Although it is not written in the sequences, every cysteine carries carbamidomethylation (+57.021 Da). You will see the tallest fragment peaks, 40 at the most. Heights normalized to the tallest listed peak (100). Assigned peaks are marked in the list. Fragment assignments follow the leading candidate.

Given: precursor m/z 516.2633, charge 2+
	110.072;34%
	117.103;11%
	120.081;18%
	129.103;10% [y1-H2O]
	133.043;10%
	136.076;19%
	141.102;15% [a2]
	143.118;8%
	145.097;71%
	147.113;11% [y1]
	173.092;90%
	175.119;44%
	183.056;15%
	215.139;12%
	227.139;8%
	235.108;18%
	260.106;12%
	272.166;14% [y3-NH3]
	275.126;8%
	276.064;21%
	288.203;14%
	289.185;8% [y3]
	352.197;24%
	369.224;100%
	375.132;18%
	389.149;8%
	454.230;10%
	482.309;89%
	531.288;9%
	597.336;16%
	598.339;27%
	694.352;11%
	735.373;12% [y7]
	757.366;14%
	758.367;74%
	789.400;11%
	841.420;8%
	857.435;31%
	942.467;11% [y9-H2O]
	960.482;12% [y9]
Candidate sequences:
#1 APQSIMDAAK, 90%
Calculated monoisotopic mass: 1030.5117 Da

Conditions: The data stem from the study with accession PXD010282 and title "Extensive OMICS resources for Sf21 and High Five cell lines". Species listed for the study: Spodoptera frugiperda and Trichoplusia ni. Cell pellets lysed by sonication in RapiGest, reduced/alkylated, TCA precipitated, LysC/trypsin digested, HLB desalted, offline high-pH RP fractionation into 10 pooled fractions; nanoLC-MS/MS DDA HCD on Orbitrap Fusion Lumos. Sample details: strain: Sf21; material: cells; extract: tryptic peptides, high pH reversed-phase prefractionated; method: MaxQuant Andromeda peak list, HCD FTMS. Protein digestion was performed with trypsin. These are deconvoluted peaks, so an ion of higher charge, the precursor included, can appear at its 1+ m/z.